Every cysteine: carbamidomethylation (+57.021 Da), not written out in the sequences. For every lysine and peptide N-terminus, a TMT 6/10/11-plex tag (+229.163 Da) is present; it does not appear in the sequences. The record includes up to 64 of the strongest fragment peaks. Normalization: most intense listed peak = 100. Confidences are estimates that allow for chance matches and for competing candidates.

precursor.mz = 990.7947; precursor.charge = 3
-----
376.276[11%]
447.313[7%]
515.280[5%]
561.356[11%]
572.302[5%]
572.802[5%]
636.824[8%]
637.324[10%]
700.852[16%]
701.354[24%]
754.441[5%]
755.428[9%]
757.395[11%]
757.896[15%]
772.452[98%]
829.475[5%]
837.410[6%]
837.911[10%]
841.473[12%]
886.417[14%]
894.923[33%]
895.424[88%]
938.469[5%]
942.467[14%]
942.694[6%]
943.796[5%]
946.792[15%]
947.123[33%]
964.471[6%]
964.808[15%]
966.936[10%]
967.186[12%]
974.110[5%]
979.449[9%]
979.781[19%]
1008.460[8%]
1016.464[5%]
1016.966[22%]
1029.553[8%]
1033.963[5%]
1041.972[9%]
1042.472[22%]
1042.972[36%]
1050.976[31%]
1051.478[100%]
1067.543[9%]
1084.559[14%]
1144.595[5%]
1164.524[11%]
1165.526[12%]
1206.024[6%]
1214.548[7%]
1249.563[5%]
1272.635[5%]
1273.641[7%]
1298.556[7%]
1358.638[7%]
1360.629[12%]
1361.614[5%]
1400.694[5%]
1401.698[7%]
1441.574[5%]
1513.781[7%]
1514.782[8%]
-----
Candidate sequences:
- RETVNAENEQICDENS[Phospho]PNNAK: 99%
Formula: C111[13C]8H195N34[15N]2O48PS; Error: +1.0 ppm; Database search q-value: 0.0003; Protein match: histone acetyltransferase (PF3D7_0416400, C0H4A7)
Interpreted peaks: 376.276 = y1; 447.313 = y2; 515.280 = b7²⁺; 561.356 = y3; 572.302 = b8²⁺; 572.802 = b8²⁺+i; 636.824 = b9²⁺; 637.324 = b9²⁺+i; 700.852 = b10²⁺; 701.354 = b10²⁺+i; 755.428 = y5-NH3; 757.395 = b11²⁺; 757.896 = b11²⁺+i; 772.452 = y5; 829.475 = b5; 837.410 = b12²⁺; 837.911 = b12²⁺+i; 841.473 = y6-H3PO4; 886.417 = b13-NH3²⁺; 894.923 = b13²⁺; 1016.464 = b15²⁺; 1029.553 = b7; 1050.976 = b16-H3PO4²⁺; 1084.559 = y8-H3PO4; 1164.524 = y8-H2O; 1165.526 = y8-H2O+i; 1272.635 = b9; 1273.641 = b9+i; 1400.694 = b10; 1401.698 = b10+i; 1513.781 = b11; 1514.782 = b11+i

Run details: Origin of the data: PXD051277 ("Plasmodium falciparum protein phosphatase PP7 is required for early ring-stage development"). The sample material stems from Plasmodium falciparum 3D7. Sample details: strain: 3D7 DiCre PP7-HA:loxP; material: schizonts (saponin-lysed parasite pellet); medium: RPMI 1640 with Albumax II in human erythrocytes; extract: SMOAC phosphopeptide enrichment, basic reversed-phase fractionation; tmt channels: vehicle (DMSO) vs rapamycin-induced PP7 disruption, 5 each; fraction: fraction 4. Protease for the digest: trypsin. The fragmentation method was CID, and the measurements were made on Orbitrap Eclipse.